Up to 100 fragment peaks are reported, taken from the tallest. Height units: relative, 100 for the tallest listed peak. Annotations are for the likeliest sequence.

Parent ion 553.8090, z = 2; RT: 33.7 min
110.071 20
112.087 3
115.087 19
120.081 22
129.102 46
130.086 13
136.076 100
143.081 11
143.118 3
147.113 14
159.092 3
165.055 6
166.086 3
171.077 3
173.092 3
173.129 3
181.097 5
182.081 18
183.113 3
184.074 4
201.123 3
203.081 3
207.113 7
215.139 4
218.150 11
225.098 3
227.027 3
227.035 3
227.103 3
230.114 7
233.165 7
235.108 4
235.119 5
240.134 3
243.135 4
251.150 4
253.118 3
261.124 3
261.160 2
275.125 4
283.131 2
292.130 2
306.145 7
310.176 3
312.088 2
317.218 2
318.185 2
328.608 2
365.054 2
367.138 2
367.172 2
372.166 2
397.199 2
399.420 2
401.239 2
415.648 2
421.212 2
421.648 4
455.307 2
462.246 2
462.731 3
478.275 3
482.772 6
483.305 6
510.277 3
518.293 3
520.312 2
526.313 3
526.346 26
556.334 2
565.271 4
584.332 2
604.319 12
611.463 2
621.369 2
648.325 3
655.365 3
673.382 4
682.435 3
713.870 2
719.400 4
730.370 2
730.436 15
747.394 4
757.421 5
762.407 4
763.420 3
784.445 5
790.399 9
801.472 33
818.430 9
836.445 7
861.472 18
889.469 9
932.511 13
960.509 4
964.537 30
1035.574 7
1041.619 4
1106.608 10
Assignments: 147.113 -> y_1; 218.150 -> y_2; 317.218 -> y_3; 730.436 -> y_6; 801.472 -> y_7; 401.239 -> y_7²⁺; 964.537 -> y_8; 482.772 -> y_8²⁺; 1035.574 -> y_9; 518.293 -> y_9²⁺; 143.081 -> b_2; 306.145 -> b_3; 604.319 -> b_6; 790.399 -> b_7; 889.469 -> b_8; 960.509 -> b_9; 129.102 -> y_1-H2O; 130.086 -> y_1-NH3; 201.123 -> y_2-NH3; 784.445 -> y_7-NH3; 115.087 -> a_2; 762.407 -> a_7; 861.472 -> a_8; 932.511 -> a_9; 1106.608 -> parent; 207.113 -> int(AY-CO); 235.108 -> int(AY); 462.246 -> int(YAAR); 112.087 -> immonium R-NH3; 136.076 -> immonium Y; 159.092 -> immonium W
Peptide: AAYAARWVAK
Confidence: 99%
PTMs: none; Formula: C52H79N15O12; Monoisotopic mass: 1105.6033 Da; Mass error: +0.2 ppm; Matched intensity: 59%; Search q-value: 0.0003; Order not shown by the fragments: A5-R6

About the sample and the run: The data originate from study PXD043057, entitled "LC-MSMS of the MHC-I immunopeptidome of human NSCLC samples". In terms of species, the sample is from Homo sapiens. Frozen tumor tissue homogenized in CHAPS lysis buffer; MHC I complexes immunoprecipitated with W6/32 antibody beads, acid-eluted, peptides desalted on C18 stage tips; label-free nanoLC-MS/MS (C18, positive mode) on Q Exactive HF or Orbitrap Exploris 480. The sample: material: lung tumor tissue; clinical group: non-small cell lung carcinoma; extract: MHC class I immunoprecipitation (W6/32), eluted peptides. Enzyme: none (no digestion step).